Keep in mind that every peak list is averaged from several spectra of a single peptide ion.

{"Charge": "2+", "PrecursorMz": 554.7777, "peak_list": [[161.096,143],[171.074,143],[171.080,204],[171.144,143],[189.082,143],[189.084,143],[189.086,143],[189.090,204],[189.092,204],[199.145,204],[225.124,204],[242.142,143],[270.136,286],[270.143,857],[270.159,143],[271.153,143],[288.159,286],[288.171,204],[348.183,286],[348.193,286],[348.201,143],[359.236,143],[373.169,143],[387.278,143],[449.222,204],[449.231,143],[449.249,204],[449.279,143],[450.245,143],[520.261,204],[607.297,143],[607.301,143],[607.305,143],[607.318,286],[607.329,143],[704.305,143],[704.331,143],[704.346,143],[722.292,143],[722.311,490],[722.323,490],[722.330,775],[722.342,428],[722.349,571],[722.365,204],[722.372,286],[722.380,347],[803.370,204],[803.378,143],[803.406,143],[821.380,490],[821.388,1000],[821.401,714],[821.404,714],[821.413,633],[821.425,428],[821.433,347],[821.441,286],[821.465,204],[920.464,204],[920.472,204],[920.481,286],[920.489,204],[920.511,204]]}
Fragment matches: 348.183 (y4); 449.231 (y5 +T); 520.261 (y6 +A); 607.305 (y7 +S); 722.330 (y8 +D); 821.401 (y9 +V); 920.472 (y10 +V); 189.086 (b2 +ST); 288.159 (b3 +V); 704.331 (y8-H2O); 803.378 (y9-H2O); 171.074 (b2-H2O); 270.143 (b3-H2O); 161.096 (a2); 373.169 (int VDSA)
Match: STVVDSATGGSK
Match confidence: almost certain, 99%
Competing matches: n/a
Theoretical neutral mass: 1107.5408 Da
Matched intensity: 25%
Order not shown by the fragments: S1-T2, G9-K12

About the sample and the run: Taxon: Zea mays. Fragmentation was carried out by CID.